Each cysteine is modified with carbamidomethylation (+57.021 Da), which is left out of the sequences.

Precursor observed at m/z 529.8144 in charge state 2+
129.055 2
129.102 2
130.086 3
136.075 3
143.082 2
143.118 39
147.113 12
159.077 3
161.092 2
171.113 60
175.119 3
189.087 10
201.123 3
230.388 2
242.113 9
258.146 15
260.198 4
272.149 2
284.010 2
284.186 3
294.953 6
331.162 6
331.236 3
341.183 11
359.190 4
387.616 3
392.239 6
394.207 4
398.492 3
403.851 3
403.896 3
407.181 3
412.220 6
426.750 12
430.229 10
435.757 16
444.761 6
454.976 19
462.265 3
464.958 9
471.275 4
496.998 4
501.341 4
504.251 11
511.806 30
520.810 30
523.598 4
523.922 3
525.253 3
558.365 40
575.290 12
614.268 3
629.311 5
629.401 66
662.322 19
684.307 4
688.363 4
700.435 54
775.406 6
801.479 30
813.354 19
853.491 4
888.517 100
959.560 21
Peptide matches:
  VASTAAGGIALK (prob. 99%)
Mods: none
Chemical formula: C46H83N13O15
Monoisotopic mass: 1057.6132 Da
Share of listed intensity explained: 71%
Protein's organism: Homo sapiens
Neutral mass: 1057.614 Da
Residues whose order the peaks leave open: G8-I9
Ions assigned: 129.102: y1-H2O | 130.086: y1-NH3 | 143.082: internal AA | 143.118: a2 | 147.113: y1 | 159.077: internal AS | 161.092: internal ST-CO | 171.113: b2 | 189.087: internal ST | 258.146: b3 | 260.198: y2 | 331.162: internal ASTA | 331.236: y3 | 341.183: b4-H2O | 359.190: b4 | 392.239: y9-H2O 2+ | 412.220: b5-H2O | 430.229: b5 | 435.757: y10-H2O 2+ | 444.761: y10 2+ | 471.275: y11-H2O 2+ | 501.341: y5 | 520.810: p-H2O 2+ | 558.365: y6 | 629.401: y7 | 700.435: y8 | 801.479: y9 | 888.517: y10 | 959.560: y11

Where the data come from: Organism(s): Homo sapiens. Proteins were cut into peptides with trypsin. MS/MS fragmentation: HCD.